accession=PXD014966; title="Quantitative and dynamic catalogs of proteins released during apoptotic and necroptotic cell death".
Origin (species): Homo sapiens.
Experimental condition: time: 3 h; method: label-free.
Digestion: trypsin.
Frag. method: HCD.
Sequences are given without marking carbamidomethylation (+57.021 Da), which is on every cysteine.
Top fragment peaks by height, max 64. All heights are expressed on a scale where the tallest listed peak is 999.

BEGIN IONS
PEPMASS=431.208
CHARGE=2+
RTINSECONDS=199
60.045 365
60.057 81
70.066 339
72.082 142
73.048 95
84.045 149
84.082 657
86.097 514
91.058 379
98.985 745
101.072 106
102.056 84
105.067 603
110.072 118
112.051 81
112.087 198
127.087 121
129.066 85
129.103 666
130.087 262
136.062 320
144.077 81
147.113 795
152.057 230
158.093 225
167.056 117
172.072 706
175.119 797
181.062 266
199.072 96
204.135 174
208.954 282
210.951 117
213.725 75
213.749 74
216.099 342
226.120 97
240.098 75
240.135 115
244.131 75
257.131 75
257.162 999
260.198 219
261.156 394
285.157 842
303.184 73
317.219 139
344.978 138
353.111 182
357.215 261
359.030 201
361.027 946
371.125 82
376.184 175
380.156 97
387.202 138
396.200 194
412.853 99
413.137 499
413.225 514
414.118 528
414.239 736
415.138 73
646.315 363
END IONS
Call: SQGNVDNK
Match probability: 98%
Could also be: none found
Modifications: none
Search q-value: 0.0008
Protein match: Mortality factor 4-like protein 2 (MORF4L2, Q15014)
Protein positions: 168-175
Taxon: Homo sapiens
Measured neutral mass: 860.401 Da
Order taken from the database: S1-Q2, G3-V5
Ions assigned: 147.113 y1+, 129.103 y1-H2O+, 84.082 Imm-K-NH3, 261.156 y2+, 60.045 a1+, 646.315 y6+, 216.099 b2+, 130.087 y1-NH3+, 376.184 y3+, 84.045 Imm-Q-NH3, 72.082 Imm-V, 101.072 Imm-Q, 199.072 b2-NH3+, 244.131 y2-NH3+